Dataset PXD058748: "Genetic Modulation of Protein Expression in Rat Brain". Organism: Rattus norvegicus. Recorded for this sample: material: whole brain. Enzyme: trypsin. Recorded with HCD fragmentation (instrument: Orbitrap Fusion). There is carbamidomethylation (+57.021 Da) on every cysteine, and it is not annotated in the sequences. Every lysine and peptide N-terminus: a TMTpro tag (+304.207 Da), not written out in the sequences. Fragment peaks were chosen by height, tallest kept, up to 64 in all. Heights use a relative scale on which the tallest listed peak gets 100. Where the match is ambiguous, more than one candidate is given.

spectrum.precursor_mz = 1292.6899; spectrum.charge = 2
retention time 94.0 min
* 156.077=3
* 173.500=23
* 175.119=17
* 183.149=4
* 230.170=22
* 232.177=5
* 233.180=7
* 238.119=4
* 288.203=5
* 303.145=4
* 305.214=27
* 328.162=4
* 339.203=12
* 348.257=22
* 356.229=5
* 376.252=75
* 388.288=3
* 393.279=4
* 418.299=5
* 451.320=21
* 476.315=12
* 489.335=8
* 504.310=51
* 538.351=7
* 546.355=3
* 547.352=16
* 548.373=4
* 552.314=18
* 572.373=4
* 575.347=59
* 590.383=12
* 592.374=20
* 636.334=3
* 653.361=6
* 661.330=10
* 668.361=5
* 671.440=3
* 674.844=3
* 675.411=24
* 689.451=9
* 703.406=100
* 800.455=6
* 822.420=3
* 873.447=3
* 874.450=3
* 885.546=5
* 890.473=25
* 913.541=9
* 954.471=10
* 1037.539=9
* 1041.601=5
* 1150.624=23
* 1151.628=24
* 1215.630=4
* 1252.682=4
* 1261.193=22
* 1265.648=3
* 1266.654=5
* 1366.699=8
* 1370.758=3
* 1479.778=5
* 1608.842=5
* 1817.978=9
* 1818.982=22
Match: AQAQPIQLTDLFPGM[Oxidation]TYTLR
Conf.: near certain
Modified residues: oxidation on M15
Cleavages seen: 13 of 19
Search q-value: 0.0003
Identified fragments: y1 +R 175.119; y2 +L 288.203; y4 +YT 552.314; y5 +T 653.361; y8 +PGM[Oxidation] 954.471; b1 +A 376.252; b2 +Q 504.310; b3 +A 575.347; b4 +Q 703.406; b5 +P 800.455; b6 +I 913.541; b7 +Q 1041.601; b10 +LTD 1370.758; y5-NH3 636.334; y8-CH4SO 890.473; y9-CH4SO 1037.539; y10-CH4SO 1150.624; y11-CH4SO 1265.648; y12-CH4SO 1366.699; y13-CH4SO 1479.778; y16-CH4SO 1817.978; a1 348.257; a2 476.315; a3 547.352; a4 675.411; a6 885.546; int. QAQ 328.162; int. QPI 339.203; int. PIQLTD 668.361; cleaved tag 305.214; y10-CH4SO isotope 1151.628